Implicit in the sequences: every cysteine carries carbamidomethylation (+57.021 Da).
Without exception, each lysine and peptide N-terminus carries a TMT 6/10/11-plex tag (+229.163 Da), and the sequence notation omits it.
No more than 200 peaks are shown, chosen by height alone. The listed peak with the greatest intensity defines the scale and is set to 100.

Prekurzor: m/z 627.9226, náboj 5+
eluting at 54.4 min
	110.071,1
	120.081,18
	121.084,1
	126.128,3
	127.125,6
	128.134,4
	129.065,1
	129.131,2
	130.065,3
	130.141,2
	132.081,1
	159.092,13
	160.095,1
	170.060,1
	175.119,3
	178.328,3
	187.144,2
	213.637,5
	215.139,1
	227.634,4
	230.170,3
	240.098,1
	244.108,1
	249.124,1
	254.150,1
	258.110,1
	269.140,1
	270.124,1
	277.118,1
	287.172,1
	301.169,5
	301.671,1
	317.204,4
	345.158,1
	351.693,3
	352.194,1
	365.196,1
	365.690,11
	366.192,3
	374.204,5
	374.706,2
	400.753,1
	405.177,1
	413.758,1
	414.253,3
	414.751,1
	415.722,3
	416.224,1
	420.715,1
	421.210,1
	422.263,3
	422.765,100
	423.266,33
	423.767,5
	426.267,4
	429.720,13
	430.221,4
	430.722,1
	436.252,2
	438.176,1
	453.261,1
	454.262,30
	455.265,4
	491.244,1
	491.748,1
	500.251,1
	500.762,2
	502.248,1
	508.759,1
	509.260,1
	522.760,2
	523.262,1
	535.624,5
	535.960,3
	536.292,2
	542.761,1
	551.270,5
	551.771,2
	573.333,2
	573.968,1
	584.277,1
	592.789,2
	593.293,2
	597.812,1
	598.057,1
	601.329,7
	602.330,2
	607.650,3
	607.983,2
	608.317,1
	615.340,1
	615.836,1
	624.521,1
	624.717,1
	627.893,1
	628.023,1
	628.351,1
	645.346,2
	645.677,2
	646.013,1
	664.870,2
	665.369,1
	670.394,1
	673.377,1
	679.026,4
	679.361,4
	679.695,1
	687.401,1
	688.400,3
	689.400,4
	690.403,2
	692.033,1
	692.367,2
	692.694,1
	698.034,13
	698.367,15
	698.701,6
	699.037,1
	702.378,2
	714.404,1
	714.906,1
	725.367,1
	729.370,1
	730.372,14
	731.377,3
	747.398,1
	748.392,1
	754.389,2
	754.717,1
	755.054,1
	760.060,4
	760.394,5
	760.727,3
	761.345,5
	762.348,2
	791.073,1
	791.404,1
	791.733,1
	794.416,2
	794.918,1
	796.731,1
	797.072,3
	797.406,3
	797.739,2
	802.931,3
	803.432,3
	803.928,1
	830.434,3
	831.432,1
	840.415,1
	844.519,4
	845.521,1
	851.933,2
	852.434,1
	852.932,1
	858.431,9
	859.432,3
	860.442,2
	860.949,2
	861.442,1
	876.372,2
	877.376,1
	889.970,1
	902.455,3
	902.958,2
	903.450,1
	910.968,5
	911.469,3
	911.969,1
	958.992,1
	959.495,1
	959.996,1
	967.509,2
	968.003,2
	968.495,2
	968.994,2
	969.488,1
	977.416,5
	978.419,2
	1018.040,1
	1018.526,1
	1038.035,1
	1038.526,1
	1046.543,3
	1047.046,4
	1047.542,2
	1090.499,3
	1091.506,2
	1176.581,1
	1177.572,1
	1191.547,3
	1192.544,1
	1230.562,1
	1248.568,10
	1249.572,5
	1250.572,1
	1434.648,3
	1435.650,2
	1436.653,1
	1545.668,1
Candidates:
1. SHFEQWGTLTDCVVMRDPNTKR (confidence 99%)
Explained intensity: 77%
Bond coverage: 14 of 21
Observed mass: 3134.577 Da
What each peak is:
imm. H 110.071
imm. F 120.081
imm. F 13C 121.084
tag reporter 126.128
tag reporter 127.125
tag reporter 128.134
tag reporter 129.131
tag reporter 130.141
imm. W 159.092
imm. W 13C 160.095
y_1 175.119
internal TL-CO 187.144
internal TL 215.139
b_2²⁺ 227.634
cleaved tag 230.170
internal EQ-H2O 240.098
internal WG 244.108
internal FE-CO 249.124
internal EQ 258.110
internal FE 277.118
b_3²⁺ 301.169
b_3²⁺ 13C 301.671
b_1 317.204
internal WGT 345.158
b_4²⁺ 365.690
b_4²⁺ 13C 366.192
internal FEQ 405.177
y_5-H2O²⁺ 413.758
y_5-NH3²⁺ 414.253
y_5-NH3²⁺ 13C 414.751
b_5-H2O²⁺ 420.715
b_5-NH3²⁺ 421.210
y_5²⁺ 422.765
y_5²⁺ 13C 423.266
y_5²⁺ 13C2 423.767
a_2 426.267
b_5²⁺ 429.720
b_5²⁺ 13C 430.221
b_5²⁺ 13C2 430.722
b_2-H2O 436.252
b_2 454.262
b_2 13C 455.265
internal VMRD 502.248
b_6²⁺ 522.760
b_6²⁺ 13C 523.262
y_11³⁺ 535.624
y_11³⁺ 13C 535.960
y_11³⁺ 13C2 536.292
b_7-NH3²⁺ 542.761
b_7²⁺ 551.270
b_7²⁺ 13C 551.771
a_3 573.333
y_12³⁺ 573.968
b_8-H2O²⁺ 592.789
b_8-H2O²⁺ 13C 593.293
b_3 601.329
b_3 13C 602.330
y_13³⁺ 607.650
y_13³⁺ 13C 607.983
y_13³⁺ 13C2 608.317
y_8-NH3²⁺ 615.340
y_8-NH3²⁺ 13C 615.836
parent-NH3⁵⁺ 624.521
parent-NH3⁵⁺ 13C 624.717
y_14³⁺ 645.346
y_14³⁺ 13C 645.677
y_14³⁺ 13C2 646.013
y_9-NH3²⁺ 664.870
y_9-NH3²⁺ 13C 665.369
y_9²⁺ 673.377
y_15³⁺ 679.026
y_15³⁺ 13C 679.361
y_15³⁺ 13C2 679.695
y_16³⁺ 698.034
y_16³⁺ 13C 698.367
y_16³⁺ 13C2 698.701
y_16³⁺ 13C3 699.037
a_4 702.378
y_10-NH3²⁺ 714.404
y_10-NH3²⁺ 13C 714.906
b_4 730.372
b_4 13C 731.377
y_17³⁺ 760.060
y_17³⁺ 13C 760.394
y_17³⁺ 13C2 760.727
y_11-NH3²⁺ 794.416
y_11-NH3²⁺ 13C 794.918
y_11²⁺ 802.931
y_11²⁺ 13C 803.432
y_11²⁺ 13C2 803.928
a_5 830.434
a_5 13C 831.432
b_5-H2O 840.415
y_5 844.519
y_5 13C 845.521
y_12-NH3²⁺ 851.933
y_12-NH3²⁺ 13C 852.434
y_12-NH3²⁺ 13C2 852.932
b_5 858.431
b_5 13C 859.432
b_5 13C2 860.442
b_5 13C3 861.442
y_13-NH3²⁺ 902.455
y_13-NH3²⁺ 13C 902.958
y_13²⁺ 910.968
y_13²⁺ 13C 911.469
y_13²⁺ 13C2 911.969
y_14-NH3²⁺ 958.992
y_14-NH3²⁺ 13C 959.495
y_14-NH3²⁺ 13C2 959.996
y_14²⁺ 967.509
y_14²⁺ 13C 968.003
y_15²⁺ 1018.040
y_16-NH3²⁺ 1038.035
y_16²⁺ 1046.543
y_16²⁺ 13C 1047.046
y_16²⁺ 13C2 1047.542

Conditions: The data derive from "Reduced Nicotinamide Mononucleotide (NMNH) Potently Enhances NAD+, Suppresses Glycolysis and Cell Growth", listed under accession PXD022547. Species: Homo sapiens. Recorded for this sample: material: cultured cells. Protease: trypsin. The measurements used Orbitrap Fusion Lumos as the mass spectrometer and HCD for fragmentation.